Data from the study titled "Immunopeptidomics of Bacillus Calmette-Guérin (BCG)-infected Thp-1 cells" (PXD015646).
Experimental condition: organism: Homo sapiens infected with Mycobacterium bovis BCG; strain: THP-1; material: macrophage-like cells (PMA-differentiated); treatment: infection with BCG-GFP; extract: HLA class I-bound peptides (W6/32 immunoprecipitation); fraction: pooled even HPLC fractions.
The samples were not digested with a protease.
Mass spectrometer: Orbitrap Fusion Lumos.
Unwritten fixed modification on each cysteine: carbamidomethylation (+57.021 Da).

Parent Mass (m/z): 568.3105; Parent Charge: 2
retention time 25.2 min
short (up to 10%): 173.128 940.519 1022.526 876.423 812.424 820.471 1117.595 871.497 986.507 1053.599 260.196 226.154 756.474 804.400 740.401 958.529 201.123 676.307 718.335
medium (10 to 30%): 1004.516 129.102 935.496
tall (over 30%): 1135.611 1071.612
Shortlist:
#1 SIDERM(+15.99)KKL - secure
Calculated mass: 1134.6067 Da; Intensity explained: 69%; Bonds covered: 4 of 8; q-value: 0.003; Observed mass: 1134.606 Da
Assignments:
260.196 → y2 +KL
820.471 → y6
935.496 → y7 +D
201.123 → b2 +SI
876.423 → b7
1004.516 → b8 +K
756.474 → y6-CH4SO
871.497 → y7-CH4SO
812.424 → b7-CH4SO
940.519 → b8-CH4SO
986.507 → b8-H2O
173.128 → a2
1135.611 → prec